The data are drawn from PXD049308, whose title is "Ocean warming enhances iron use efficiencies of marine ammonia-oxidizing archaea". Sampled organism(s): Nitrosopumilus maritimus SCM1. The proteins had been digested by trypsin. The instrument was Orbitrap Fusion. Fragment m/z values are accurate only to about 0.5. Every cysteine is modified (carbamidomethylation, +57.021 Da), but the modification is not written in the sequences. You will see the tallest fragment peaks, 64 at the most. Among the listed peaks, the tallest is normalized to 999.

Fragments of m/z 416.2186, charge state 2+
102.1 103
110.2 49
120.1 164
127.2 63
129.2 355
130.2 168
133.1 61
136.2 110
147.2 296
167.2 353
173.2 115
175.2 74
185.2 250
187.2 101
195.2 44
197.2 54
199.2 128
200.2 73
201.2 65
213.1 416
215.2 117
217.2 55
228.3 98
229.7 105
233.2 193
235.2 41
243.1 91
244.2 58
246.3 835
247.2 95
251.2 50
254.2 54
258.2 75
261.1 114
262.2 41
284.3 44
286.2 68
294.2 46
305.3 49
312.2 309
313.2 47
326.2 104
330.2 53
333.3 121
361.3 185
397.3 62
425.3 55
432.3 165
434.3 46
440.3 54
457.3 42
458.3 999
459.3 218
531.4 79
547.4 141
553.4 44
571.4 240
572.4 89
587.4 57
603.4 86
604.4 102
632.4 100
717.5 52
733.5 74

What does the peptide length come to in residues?
It has 7 residues.

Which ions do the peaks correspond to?
102.1	a1
129.2	y1-H2O
147.2	y1
228.3	y2-H2O
229.7	y4 2+
233.2	a2
243.1	b2-H2O
246.3	y2
261.1	b2
286.2	y5 2+
361.3	y3
440.3	y4-H2O
458.3	y4
459.3	y4 iso1
553.4	y5-H2O
571.4	y5
572.4	y5 iso1

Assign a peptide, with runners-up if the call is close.
EMLPDVK
ID confidence: 99%

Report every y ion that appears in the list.
y1, y2, y3, y4 and y5.

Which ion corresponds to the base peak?
m/z 458.3 represents y4, namely the last 4 residues (PDVK), charge 1+.